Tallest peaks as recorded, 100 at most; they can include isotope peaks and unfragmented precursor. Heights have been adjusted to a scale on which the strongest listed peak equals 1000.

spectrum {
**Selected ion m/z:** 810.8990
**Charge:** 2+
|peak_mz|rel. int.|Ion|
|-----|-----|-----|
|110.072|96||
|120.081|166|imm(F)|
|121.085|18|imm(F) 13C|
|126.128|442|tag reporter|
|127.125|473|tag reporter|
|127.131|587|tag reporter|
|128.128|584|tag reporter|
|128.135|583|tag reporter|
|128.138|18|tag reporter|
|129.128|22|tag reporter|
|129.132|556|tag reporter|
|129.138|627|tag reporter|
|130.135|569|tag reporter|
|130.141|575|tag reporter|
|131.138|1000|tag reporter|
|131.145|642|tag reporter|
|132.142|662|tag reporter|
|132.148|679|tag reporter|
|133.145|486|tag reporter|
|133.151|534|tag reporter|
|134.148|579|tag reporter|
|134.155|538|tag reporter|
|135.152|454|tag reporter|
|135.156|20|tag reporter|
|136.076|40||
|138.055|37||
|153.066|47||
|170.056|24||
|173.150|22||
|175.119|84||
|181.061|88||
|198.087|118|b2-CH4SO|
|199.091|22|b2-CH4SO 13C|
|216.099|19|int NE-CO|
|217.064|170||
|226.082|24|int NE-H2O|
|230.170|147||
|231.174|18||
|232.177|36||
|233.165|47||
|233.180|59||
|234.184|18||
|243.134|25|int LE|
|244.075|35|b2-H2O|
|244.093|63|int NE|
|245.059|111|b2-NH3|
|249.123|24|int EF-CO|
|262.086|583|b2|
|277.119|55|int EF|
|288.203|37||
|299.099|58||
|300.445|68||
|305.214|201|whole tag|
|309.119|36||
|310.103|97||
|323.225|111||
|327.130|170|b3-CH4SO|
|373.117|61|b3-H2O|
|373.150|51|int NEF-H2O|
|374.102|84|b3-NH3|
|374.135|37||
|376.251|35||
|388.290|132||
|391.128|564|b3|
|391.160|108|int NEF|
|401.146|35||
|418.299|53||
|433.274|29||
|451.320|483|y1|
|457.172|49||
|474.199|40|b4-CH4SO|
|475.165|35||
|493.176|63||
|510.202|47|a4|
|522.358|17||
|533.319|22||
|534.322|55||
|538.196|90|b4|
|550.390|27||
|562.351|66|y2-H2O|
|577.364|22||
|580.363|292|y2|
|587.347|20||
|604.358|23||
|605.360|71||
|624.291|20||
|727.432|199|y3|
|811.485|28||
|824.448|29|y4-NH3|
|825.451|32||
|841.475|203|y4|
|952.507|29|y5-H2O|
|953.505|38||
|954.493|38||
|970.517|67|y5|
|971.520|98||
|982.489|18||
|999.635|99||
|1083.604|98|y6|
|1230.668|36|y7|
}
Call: M(ox)NEFLENFEK(tmtpro) - almost certain, 99%
Modified residues: oxidation on M1 and a TMTpro tag on K10
Bonds covered: 8 of 9
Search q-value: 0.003
Organism: Homo sapiens
Observed mass: 1619.783 Da

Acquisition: The sample originates from Homo sapiens. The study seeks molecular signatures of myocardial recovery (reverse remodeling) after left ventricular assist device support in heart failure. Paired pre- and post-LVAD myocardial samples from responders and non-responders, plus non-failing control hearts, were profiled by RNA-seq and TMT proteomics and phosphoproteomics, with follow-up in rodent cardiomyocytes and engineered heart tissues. The digest was prepared with trypsin. Mass spectrometer: Q Exactive HF-X. Charge deconvolution was applied to those fragments whose charge was readable.